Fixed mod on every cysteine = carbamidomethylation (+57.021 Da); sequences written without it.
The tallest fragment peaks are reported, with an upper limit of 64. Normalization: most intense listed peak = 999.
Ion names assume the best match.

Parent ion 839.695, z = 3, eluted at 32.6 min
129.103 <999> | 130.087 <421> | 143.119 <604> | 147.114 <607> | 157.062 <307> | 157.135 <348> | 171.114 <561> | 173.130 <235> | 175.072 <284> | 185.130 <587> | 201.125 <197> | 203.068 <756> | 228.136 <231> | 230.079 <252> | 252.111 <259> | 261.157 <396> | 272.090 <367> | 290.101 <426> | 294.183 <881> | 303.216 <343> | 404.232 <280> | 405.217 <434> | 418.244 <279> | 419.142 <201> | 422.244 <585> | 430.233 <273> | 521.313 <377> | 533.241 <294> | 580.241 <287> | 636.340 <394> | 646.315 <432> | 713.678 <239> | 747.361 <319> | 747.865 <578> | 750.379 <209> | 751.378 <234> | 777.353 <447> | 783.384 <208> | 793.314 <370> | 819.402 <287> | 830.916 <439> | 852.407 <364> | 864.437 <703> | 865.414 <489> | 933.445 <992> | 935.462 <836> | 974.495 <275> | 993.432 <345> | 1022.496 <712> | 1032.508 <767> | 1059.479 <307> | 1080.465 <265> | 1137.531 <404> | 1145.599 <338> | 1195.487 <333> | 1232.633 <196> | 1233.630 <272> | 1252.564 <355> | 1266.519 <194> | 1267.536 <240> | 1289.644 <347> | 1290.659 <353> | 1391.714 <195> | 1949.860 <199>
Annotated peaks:
129.103: y1-H2O
130.087: y1-NH3
147.114: y1
173.130: int SI-CO
175.072: a2
201.125: int SI
203.068: b2
228.136: int VQ
230.079: int ND
261.157: y4++
272.090: b3-H2O
290.101: b3
294.183: y2
404.232: y3-H2O
405.217: y3-NH3
419.142: int STDD
422.244: y3
521.313: y4
636.340: y5
646.315: b6
750.379: y6
777.353: b7
864.437: y7
935.462: y8
1022.496: y9
1080.465: b10
1137.531: y10
1195.487: b11
1266.519: b12
Sequence: SDSIKDMSTDDANDSANNDVQFK (prob. 99%)
PTMs: none; Formula: C100H157N29O45S; Calculated mass: 2516.0609 Da; Intensity explained: 50%; Order not fixed by the main ion series: S1-D2, I4-D6, S8-D10

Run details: The specimen is from Trichoplusia ni. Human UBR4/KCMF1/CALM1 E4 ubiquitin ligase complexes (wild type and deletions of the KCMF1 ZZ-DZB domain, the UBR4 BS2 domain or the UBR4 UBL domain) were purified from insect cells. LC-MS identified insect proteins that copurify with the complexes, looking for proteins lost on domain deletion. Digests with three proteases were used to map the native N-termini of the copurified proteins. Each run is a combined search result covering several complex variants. Conditions of this sample: strain: High Five cells; material: purified recombinant human UBR4/KCMF1/CALM1 complex with copurified insect proteins; extract: HisTrap affinity and size-exclusion purification. For digestion, trypsin was used. Instrument used: Orbitrap Exploris 480. Fragmentation used: HCD.